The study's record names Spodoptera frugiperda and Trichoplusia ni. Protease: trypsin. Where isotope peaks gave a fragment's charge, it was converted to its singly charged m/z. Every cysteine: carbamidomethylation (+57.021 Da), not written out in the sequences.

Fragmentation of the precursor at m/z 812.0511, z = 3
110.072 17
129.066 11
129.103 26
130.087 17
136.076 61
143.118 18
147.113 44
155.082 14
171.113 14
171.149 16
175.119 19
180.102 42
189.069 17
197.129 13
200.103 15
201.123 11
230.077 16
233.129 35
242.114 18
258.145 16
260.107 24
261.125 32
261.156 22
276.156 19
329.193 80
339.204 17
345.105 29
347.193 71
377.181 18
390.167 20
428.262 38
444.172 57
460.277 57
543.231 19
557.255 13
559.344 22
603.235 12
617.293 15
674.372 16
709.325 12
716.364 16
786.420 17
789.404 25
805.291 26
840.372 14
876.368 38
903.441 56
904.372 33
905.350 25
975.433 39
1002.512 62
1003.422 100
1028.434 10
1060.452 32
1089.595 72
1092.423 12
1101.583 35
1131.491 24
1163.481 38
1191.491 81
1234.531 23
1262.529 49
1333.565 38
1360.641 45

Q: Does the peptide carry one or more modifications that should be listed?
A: No, none to report.

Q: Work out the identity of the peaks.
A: 147.11 (y1), 276.16 (y2), 347.19 (y3), 460.28 (y4), 559.34 (y5), 674.37 (y6), 789.40 (y7), 903.44 (y8), 1002.51 (y9), 1101.58 (y10), 716.36 (y14²⁺), 603.24 (b5), 805.29 (b7), 1003.42 (b9), 1191.49 (b11), 1262.53 (b12), 1333.57 (b13), 129.10 (y1-H2O), 130.09 (y1-NH3), 258.15 (y2-H2O), 444.17 (b8-NH3²⁺), 975.43 (a9), 1234.53 (a12), 129.07 (int GA), 143.12 (int AV-CO), 171.11 (int AV), 189.07 (int MG), 200.10 (int GAA), 230.08 (int ND), 260.11 (int MGA), 345.11 (int NDD), 110.07 (imm H), 136.08 (imm Y)

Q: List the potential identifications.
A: YMNGHSDVVMGAAVVNDDVIAEK
ID confidence: near certain, 99%

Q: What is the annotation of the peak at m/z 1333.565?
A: Assignment for m/z 1333.565: b13, i.e. the first 13 residues (YMNGHSDVVMGAA), charge 1+.

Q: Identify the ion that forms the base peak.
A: m/z 1003.422 = b9; the first 9 residues (YMNGHSDVV), charge 1+.